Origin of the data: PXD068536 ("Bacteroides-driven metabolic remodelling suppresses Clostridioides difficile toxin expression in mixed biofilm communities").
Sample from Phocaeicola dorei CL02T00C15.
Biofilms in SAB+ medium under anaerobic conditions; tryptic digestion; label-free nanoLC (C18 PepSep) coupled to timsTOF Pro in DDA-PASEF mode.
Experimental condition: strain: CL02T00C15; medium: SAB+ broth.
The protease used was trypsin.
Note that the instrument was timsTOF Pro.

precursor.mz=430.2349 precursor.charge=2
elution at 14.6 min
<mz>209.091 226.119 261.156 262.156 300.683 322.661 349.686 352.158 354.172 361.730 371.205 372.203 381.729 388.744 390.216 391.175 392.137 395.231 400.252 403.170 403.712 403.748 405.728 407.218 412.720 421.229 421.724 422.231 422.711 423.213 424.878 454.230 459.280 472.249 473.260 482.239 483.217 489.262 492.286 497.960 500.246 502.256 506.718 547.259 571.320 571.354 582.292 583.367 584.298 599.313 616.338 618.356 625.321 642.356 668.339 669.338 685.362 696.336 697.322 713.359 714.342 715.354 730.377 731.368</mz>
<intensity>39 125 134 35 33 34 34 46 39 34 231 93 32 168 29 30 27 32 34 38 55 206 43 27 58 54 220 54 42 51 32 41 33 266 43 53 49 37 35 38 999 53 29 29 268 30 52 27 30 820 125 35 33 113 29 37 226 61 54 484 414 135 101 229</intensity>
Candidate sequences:
1. RVDEVNK - leaning
Identified fragments: b4 = 500.246, b5 = 599.313, b6 = 713.359, a5 = 571.320, a4 = 472.249, b3 = 371.205, y6-H2O = 685.362, prec-NH3^2 = 421.724, y2 = 261.156, b6-NH3 = 696.336, prec-H2O^2 = 421.229, b4-H2O = 482.239, b5-NH3 = 582.292, b4-NH3 = 483.217, b3-NH3 = 354.172, y4 = 489.262